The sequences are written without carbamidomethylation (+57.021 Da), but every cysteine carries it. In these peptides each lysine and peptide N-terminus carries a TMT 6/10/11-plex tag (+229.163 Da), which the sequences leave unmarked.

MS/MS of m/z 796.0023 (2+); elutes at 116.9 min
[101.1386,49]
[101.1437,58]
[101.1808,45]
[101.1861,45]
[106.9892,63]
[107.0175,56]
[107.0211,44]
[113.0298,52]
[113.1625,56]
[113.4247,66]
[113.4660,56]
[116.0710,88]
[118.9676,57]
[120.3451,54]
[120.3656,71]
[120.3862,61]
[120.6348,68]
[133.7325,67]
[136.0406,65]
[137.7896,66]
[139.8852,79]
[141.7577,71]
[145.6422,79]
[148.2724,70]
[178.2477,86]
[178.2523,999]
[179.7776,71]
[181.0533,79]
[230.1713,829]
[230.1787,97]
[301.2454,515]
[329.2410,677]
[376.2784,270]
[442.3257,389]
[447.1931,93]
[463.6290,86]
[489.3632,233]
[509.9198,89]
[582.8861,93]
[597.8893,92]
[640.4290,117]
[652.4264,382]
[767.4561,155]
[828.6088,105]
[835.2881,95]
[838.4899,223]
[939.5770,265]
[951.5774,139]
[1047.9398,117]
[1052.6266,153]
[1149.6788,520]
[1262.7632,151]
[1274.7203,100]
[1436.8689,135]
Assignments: 376.2784 (y1+ +K) | 489.3632 (y2+ +L) | 652.4264 (y3+ +Y) | 767.4561 (y4+ +D) | 838.4899 (y5+ +A) | 951.5774 (y6+ +L) | 1052.6266 (y7+ +T) | 1149.6788 (y8+ +P) | 1262.7632 (y9+ +L) | 329.2410 (b1+ +V) | 442.3257 (b2+ +L) | 640.4290 (b4+ +PT) | 939.5770 (b7+ +LAD) | 301.2454 (a1+) | 230.1713 (intact tag)
Plausible peptides: {"VLPTLADYLK": 0.99}
Mods: only the fixed ones | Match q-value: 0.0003 | Protein: Formate dehydrogenase, alpha subunit (Dhaf_4271, B8FUK6) | Position in protein: 688-697 | Taxon: Desulfitobacterium hafniense | Neutral mass: 1589.990 Da | Order not fixed by the main ion series: none

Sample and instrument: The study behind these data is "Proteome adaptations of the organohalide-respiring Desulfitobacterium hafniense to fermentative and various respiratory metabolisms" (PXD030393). Sampled organism(s): Desulfitobacterium hafniense DCB-2. Conditions of this sample: strain: DCB-2; material: cells; extract: OFF-Gel peptide fraction; fraction: 05. The proteins had been digested by trypsin. Fragmentation by HCD; spectra measured on Orbitrap Fusion Lumos.